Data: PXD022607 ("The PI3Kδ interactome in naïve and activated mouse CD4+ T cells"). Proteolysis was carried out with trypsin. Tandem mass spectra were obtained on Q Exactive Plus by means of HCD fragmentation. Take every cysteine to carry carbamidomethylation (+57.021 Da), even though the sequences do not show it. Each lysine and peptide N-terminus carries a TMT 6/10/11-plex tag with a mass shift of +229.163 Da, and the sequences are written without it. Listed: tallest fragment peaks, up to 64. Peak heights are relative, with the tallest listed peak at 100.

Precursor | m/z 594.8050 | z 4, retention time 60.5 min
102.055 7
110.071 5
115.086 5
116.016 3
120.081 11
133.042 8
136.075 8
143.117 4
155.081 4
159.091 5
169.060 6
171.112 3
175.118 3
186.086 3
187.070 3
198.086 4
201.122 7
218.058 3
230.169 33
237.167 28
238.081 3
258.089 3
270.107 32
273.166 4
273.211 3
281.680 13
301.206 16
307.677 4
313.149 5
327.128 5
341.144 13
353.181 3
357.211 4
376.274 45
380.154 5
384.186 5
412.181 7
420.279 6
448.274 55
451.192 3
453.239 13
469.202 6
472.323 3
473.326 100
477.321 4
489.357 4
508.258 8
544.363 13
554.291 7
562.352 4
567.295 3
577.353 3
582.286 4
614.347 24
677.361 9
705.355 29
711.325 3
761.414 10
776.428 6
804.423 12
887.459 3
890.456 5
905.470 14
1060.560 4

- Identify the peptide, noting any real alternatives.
  AFPCVTPGDAAGLEGCAPK
Confidence: 99%

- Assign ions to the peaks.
  102.06	immonium E
120.08	immonium F
133.04	immonium C(cam)
143.12	GL-CO internal
155.08	PG internal
171.11	GL internal
187.07	DA internal
201.12	VT internal
218.06	GC internal
230.17	whole tag
237.17	y2²⁺
258.09	PC internal
270.11	PGD internal
273.21	a1
301.21	b1
341.14	PGDA internal
376.27	y1
412.18	PGDAA internal
420.28	a2
448.27	b2
469.20	PGDAAG internal
473.33	y2
544.36	y3
677.36	a4
705.36	b4
761.41	y5
776.43	a5
804.42	b5
887.46	b6-H2O
890.46	y6
905.47	b6
1060.56	y8

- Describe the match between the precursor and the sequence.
  Error -4.6 ppm vs. calculated m/z 594.8078.